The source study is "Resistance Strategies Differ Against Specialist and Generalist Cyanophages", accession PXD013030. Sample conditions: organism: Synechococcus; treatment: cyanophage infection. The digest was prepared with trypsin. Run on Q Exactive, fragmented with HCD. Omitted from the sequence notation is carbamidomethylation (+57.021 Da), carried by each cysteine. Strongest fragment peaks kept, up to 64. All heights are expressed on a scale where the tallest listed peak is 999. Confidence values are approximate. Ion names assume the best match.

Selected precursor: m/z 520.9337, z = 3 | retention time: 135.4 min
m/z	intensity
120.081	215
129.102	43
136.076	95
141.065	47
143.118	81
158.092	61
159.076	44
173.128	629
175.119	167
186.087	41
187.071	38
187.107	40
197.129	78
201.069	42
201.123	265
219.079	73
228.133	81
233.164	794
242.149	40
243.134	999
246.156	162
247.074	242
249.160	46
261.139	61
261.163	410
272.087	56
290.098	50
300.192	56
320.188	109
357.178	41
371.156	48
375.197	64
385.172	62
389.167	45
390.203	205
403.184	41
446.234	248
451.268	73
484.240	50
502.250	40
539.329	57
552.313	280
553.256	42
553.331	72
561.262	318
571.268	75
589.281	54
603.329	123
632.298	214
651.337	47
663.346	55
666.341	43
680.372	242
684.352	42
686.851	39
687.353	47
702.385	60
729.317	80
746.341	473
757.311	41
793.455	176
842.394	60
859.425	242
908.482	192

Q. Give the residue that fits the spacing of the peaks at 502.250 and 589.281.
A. Gap 87.031: serine (S), residue mass 87.032.

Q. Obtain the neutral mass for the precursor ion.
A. 1559.779 Da, obtained as 3 × (m/z − 1.00728).

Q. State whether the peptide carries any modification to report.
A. Yes. To report: deamidation on N5.

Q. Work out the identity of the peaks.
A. 158.09 -> y1-NH3, 173.13 -> a2, 175.12 -> y1, 201.12 -> b2, 246.16 -> y2, 272.09 -> SN(+0.98)S-H2O internal, 290.10 -> SN(+0.98)S internal, 300.19 -> b3, 375.20 -> y3, 389.17 -> VSN(+0.98)S internal, 403.18 -> SN(+0.98)SI internal, 446.23 -> y4, 484.24 -> b5-H2O, 502.25 -> b5, 561.26 -> y5, 571.27 -> b6-H2O, 589.28 -> b6, 632.30 -> y6, 684.35 -> b7-H2O, 729.32 -> y7-NH3, 746.34 -> y7, 842.39 -> y8-NH3, 859.43 -> y8

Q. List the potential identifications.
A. SIVSN(+0.98)SIINADAEAR, 0.98

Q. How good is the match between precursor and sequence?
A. The calculated m/z equals 520.9336; accordingly, the error equals +0.1 ppm.